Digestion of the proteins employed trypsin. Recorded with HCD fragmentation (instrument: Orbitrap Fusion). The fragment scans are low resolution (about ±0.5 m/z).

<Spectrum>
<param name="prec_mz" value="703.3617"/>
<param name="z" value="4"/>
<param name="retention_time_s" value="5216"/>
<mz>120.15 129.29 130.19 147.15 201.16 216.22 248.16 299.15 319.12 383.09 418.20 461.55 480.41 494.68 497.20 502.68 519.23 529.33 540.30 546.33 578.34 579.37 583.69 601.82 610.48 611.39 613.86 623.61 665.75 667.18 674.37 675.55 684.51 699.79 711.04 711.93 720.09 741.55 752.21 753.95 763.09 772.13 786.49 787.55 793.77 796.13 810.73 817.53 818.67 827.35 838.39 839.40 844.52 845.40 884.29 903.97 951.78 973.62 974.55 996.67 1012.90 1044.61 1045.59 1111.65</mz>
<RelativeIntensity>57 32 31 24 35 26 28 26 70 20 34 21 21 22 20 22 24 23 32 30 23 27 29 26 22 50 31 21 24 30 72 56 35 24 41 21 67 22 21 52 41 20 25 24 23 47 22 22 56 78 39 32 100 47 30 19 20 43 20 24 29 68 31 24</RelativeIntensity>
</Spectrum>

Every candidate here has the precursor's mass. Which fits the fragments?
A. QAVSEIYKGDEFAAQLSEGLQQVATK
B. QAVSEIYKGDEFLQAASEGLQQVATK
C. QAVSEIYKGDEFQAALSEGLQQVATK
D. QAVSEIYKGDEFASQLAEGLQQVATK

Select D (QAVSEIYKGDEFASQLAEGLQQVATK). Matching the b and y ions to the spectrum gives 16 for A, 17 for B, 15 for C and 21 for D.

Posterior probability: 0.99
Fragment ions:
ion	m/z
y1	147.15
y2	248.16
y3	319.12
y4	418.20
y5	546.33
y6	674.37
y8	844.52
y9	973.62
y10	1044.61
y11++	579.37
y15++	796.13
y23+++	838.39
b3	299.15
b12++	684.51
b13++	720.09
b15++	827.35
b16++	884.29
b19++	1012.90
y5-NH3	529.33
b5-H2O	497.20
Imm-F	120.15
y8 isotope	845.40
y9 isotope	974.55
y10 isotope	1045.59